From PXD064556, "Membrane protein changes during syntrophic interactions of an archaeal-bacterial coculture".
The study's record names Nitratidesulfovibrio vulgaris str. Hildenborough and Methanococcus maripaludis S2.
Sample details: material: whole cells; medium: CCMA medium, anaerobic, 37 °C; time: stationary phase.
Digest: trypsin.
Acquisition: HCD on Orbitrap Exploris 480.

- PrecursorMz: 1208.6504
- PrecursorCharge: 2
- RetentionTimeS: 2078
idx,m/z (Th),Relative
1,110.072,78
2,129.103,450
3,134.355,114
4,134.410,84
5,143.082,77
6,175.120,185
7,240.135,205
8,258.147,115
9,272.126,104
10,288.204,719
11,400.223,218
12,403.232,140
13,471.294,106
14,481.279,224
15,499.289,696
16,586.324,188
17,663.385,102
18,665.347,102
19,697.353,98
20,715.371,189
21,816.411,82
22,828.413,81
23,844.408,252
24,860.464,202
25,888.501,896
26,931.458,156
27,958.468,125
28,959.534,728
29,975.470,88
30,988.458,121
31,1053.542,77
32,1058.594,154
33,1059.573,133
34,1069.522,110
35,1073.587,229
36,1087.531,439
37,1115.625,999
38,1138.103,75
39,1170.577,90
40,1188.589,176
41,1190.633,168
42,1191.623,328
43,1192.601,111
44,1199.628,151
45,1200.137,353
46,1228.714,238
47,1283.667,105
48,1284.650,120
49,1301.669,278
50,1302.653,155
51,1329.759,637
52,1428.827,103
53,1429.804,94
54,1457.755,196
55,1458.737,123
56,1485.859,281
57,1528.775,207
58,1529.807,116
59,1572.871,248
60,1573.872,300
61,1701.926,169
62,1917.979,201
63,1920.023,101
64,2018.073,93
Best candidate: AAEKVSEESGVTIGVAPQFLDLR, near certain
Elemental formula: C106H174N28O36
Calculated mass: 2415.2646 Da
Intensity explained: 77%
Bond coverage: 19 of 22
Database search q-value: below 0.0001
Protein match: Triosephosphate isomerase (tpiA, A0A8T3W5J6)
Protein's organism: Methanococcus maripaludis
Neutral mass: 2415.286 Da
Stretches of unproven order: P17-Q18, F19-L20
Fragment annotation: b2 at 143.082; y1 at 175.120; internal EK-H2O at 240.135; internal EK at 258.147; b3 at 272.126; y2 at 288.204; b4 at 400.223; y3 at 403.232; a5 at 471.294; b5-H2O at 481.279; b5 at 499.289; b6 at 586.324; y5 at 663.385; b7-H2O at 697.353; b7 at 715.371; a8 at 816.411; b8 at 844.408; y7 at 888.501; y8 at 959.534; b10 at 988.458; y9 at 1058.594; b11-H2O at 1069.522; b11 at 1087.531; y10 at 1115.625; b12-H2O at 1170.577; b12 at 1188.589; precursor-H2O 2+ at 1199.628; precursor-NH3 2+ at 1200.137; y11 at 1228.714; b13-H2O at 1283.667; b13-NH3 at 1284.650; b13 at 1301.669; y12 at 1329.759; y13 at 1428.827; b15 at 1457.755; y14 at 1485.859; b16 at 1528.775; y15 at 1572.871; y15 M+1 at 1573.872; y16 at 1701.926; y18 at 1917.979